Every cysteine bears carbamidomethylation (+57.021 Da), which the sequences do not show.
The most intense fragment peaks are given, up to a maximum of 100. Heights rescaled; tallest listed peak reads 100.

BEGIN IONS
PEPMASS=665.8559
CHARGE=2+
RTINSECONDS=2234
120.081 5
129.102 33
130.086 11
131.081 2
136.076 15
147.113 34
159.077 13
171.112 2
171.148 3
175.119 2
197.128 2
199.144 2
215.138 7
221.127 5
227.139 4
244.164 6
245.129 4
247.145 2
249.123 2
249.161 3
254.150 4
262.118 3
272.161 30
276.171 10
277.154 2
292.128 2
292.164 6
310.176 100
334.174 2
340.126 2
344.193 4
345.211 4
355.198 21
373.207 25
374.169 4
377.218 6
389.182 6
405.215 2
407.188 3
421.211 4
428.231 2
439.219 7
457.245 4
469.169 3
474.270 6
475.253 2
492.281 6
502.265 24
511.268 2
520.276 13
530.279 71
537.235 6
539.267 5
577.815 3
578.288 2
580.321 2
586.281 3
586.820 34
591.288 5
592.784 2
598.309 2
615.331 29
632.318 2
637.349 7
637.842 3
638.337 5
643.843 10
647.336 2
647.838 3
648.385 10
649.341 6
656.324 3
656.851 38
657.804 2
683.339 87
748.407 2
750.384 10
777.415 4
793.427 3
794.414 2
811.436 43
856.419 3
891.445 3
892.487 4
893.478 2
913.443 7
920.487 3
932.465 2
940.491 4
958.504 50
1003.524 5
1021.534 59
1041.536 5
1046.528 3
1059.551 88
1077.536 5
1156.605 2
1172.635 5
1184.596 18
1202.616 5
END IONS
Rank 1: TGITFKPFEYK
Probability correct: 0.99
Close rivals: none in contention
PTMs: none | Chemical formula: C65H95N13O17 | Monoisotopic mass: 1329.6969 Da | Error: +0.3 ppm | Cleavages seen: 10 of 10 | Neutral mass: 1329.697 Da
Peak identities: 310.176 = y2, 1059.551 = y8, 683.339 = y5, 530.279 = y8++, 1021.534 = b9, 958.504 = y7, 811.436 = y6, 656.851 = precursor-H2O++, 586.820 = y9++, 147.113 = y1, 129.102 = y1-H2O, 272.161 = b3, 615.331 = y10++, 373.207 = b4, 502.265 = b5-H2O, 355.198 = b4-H2O, 1184.596 = b10, 136.076 = Imm-Y, 520.276 = b5, 159.077 = b2, 130.086 = y1-NH3, 276.171 = int. FK, 439.219 = y3, 215.138 = int. IT, 474.270 = int. TFKP, 292.164 = y2-H2O, 537.235 = int. PFEY, 492.281 = a5, 244.164 = a3, 377.218 = int. TFK, 1003.524 = b9-H2O, 221.127 = int. TF-CO, 1041.536 = y8-H2O, 120.081 = Imm-F, 1172.635 = y9, 374.169 = int. PFE, 940.491 = y7-H2O, 245.129 = int. PF, 421.211 = y3-H2O, 254.150 = b3-H2O, 892.487 = b8, 345.211 = a4, 577.815 = y9-H2O++, 586.281 = y4, 793.427 = y6-H2O, 131.081 = a2, 197.128 = int. IT-H2O, 794.414 = y6-NH3, 249.123 = int. TF, 511.268 = b9++, 1156.605 = a10, 171.112 = int. GI

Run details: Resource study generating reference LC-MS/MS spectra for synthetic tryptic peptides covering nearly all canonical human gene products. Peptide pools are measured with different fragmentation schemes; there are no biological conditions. Fragmentation type: HCD. Sample: chemically synthesised peptides.